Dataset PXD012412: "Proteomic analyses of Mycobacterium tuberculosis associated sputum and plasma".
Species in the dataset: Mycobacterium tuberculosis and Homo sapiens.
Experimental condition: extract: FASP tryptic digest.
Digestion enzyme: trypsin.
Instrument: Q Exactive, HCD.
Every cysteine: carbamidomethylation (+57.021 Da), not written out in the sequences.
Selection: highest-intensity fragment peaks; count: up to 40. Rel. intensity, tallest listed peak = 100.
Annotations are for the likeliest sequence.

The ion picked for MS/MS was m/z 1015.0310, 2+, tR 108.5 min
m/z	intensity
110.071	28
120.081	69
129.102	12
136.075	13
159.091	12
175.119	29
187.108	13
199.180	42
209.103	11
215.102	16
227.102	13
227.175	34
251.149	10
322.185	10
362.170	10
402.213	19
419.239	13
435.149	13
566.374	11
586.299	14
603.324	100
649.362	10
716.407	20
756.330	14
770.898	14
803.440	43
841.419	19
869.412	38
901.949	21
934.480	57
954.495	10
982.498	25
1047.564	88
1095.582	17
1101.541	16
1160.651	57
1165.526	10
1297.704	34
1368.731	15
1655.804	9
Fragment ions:
| m/z | ion |
|---|---|
| 603.324 | y5 |
| 1047.564 | y9 |
| 120.081 | imm F |
| 1160.651 | y10 |
| 934.480 | y8 |
| 803.440 | y7 |
| 199.180 | a2 |
| 869.412 | b8 |
| 1297.704 | y11 |
| 227.175 | b2 |
| 175.119 | y1 |
| 110.071 | imm H |
| 982.498 | b9 |
| 901.949 | y16++ |
| 716.407 | y6 |
| 841.419 | a8 |
| 402.213 | y3-NH3 |
| 1095.582 | b10 |
| 1368.731 | y12 |
| 586.299 | y5-NH3 |
| 770.898 | y14++ |
| 435.149 | internal FDGD |
| 419.239 | y3 |
| 209.103 | internal AH |
| 251.149 | internal HL |
| 649.362 | y11++ |
| 322.185 | y2 |
| 1655.804 | y15 |
Proposed peptides: {"LLFDGDAHLLMSIPSPFR": "confident"}
PTMs: none | Molecular formula: C94H145N23O25S | Calculated mass: 2028.0503 Da | Backbone bonds with an ion: 14 of 17 | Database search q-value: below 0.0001 | Protein: IgGFc-binding protein (FCGBP, Q9Y6R7) | Location: 4962-4979 | Organism: Homo sapiens | Order not fixed by the main ion series: G5-D6, P14-S15